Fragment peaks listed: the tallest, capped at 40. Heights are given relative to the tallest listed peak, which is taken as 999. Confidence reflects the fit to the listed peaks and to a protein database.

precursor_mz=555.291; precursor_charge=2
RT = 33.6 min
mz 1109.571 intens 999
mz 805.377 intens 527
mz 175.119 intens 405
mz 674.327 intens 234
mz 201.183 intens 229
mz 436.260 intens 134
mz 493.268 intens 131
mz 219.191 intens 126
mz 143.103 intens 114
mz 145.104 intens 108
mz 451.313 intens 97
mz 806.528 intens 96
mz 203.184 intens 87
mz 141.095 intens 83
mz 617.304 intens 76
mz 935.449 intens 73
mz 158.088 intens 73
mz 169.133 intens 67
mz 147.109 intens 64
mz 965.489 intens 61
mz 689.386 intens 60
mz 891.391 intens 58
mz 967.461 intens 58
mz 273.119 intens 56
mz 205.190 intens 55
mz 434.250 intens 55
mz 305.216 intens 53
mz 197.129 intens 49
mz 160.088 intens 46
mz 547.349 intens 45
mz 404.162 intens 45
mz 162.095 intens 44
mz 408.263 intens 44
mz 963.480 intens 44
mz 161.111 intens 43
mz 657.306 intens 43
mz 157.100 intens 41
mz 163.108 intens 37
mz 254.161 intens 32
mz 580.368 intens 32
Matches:
#1 (itraq8)-MGPVMDR: probable
Theoretical neutral mass: 1108.5676 Da | Explained intensity: 49% | Protein's organism: Homo sapiens | Precursor neutral mass: 1108.567 Da | Order not shown by the fragments: P3-V4, M5-D6
Fragment matches:
175.119  y(1)
273.119  y(2)-NH3
404.162  y(3)-NH3
408.263  a(1)
436.260  b(1)
493.268  b(2)
617.304  y(5)
657.306  y(6)-NH3
674.327  y(6)
689.386  b(4)
935.449  b(6)
1109.571  precursor

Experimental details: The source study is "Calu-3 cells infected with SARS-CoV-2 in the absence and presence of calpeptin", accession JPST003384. Sample origin: Homo sapiens. Conditions of this sample: strain: Calu-3; material: cells. Peptides were produced with trypsin as the protease. Instrument = TripleTOF 5600.